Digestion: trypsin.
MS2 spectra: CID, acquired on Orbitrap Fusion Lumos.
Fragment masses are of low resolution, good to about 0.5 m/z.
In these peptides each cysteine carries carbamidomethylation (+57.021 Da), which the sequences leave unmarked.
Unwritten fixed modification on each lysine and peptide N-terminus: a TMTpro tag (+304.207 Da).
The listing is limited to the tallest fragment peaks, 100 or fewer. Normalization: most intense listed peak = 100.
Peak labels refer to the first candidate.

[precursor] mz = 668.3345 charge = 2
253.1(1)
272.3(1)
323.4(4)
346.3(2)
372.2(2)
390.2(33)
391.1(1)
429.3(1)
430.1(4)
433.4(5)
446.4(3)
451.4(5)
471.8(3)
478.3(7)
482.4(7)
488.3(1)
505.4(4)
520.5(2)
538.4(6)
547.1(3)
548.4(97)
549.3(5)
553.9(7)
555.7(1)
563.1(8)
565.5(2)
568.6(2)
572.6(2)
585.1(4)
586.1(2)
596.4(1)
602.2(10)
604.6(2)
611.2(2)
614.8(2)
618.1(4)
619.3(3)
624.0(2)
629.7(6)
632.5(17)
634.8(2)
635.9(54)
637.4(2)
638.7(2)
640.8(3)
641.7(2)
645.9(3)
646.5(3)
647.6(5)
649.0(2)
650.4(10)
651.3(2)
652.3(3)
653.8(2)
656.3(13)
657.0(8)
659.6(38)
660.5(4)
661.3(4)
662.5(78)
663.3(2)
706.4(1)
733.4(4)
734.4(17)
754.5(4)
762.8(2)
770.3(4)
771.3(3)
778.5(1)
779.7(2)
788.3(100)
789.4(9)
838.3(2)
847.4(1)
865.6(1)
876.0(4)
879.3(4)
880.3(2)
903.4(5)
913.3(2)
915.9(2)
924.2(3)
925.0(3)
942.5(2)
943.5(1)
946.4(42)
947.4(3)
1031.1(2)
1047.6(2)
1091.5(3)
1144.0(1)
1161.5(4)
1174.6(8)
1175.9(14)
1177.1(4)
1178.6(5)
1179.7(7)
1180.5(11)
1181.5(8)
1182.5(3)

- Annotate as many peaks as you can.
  [(390.2, "y3 +TNR"), (602.2, "y5 +PD"), (788.3, "y6 +W"), (903.4, "y7 +D"), (433.4, "b1 +Q"), (548.4, "b2 +D"), (734.4, "b3 +W"), (946.4, "b5 +PD"), (1161.5, "b7 +TN"), (770.3, "y6-18"), (659.6, "p-18^2+"), (391.1, "y3 isotope"), (549.3, "b2 isotope"), (789.4, "y6 isotope"), (947.4, "b5 isotope")]

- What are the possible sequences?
  QDWPDTNR (0.99)

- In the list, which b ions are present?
  b1, b2, b3, b5 and b7.

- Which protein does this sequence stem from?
  [F-actin]-monooxygenase MICAL1 (MICAL1, Q8TDZ2), residues 311 to 318.